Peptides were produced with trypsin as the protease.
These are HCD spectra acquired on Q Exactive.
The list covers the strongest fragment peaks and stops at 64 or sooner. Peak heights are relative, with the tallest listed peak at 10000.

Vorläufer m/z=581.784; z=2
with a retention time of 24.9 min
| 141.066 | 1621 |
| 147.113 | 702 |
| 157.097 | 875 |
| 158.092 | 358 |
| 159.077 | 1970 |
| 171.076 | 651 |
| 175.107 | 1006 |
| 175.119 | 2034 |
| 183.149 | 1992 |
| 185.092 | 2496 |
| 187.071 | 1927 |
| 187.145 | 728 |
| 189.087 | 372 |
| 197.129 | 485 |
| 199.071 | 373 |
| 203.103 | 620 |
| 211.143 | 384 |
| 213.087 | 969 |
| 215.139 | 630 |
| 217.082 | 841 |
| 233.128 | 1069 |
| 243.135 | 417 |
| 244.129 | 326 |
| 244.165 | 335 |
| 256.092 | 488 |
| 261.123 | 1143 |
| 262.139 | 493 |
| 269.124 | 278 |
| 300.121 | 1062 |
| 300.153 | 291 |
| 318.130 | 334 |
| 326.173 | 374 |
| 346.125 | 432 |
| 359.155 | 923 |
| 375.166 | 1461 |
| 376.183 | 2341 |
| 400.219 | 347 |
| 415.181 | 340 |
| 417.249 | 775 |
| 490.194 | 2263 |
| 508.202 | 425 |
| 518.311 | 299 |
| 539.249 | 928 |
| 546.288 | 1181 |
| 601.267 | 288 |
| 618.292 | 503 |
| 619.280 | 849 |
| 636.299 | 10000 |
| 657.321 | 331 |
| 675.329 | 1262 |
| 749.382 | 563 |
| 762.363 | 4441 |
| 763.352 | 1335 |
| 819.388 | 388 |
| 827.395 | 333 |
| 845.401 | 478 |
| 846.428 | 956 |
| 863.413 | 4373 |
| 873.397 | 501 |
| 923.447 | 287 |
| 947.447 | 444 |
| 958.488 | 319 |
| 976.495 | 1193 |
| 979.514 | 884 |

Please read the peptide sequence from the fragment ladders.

The precursor appears at m/z 581.784 with charge 2+; its neutral mass is 1161.553 Da.

y series, reading in from the C-terminus, initial value water plus a proton (19.018):
y1 175.119: +156.101 = R
y3 417.249: +242.130 = a gap that could be E + L/I, or K + N
y4 546.288: +129.039 = E
y5 675.329: +129.041 = E
y6 762.363: +87.034 = S
y7 863.413: +101.050 = T
y8 976.495: +113.082 = L/I
Beyond the last y ion, up to the whole peptide (MH+): 186.07 = a gap that could be W, or A + D, or E + G

Reading the b ions from the N-terminus, with a proton (1.007) as the start:
b? 187.071: +186.064 = a gap that could be W, or A + D, or E + G
b? 300.153: +113.082 = L/I

Result: {186.064}LTSEE{242.130}R, incomplete where a mass is shown. Mass does not tell L from I, so L stands for either.

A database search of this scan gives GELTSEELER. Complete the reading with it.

Gap 186.064 -> GE (186.064)
Gap 242.130 -> LE (242.127)
Calculated mass 1161.551 Da; observed 1161.553 Da.

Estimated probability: 99%
Identified fragments: 158.09 y1-NH3; 159.08 a2; 175.12 y1; 187.07 b2; 300.12 int(TSE-H2O); 300.15 b3; 318.13 int(TSE); 346.13 int(SEE); 400.22 y3-NH3; 417.25 y3; 546.29 y4; 657.32 y5-H2O; 675.33 y5; 762.36 y6; 845.40 y7-H2O; 863.41 y7; 958.49 y8-H2O; 976.50 y8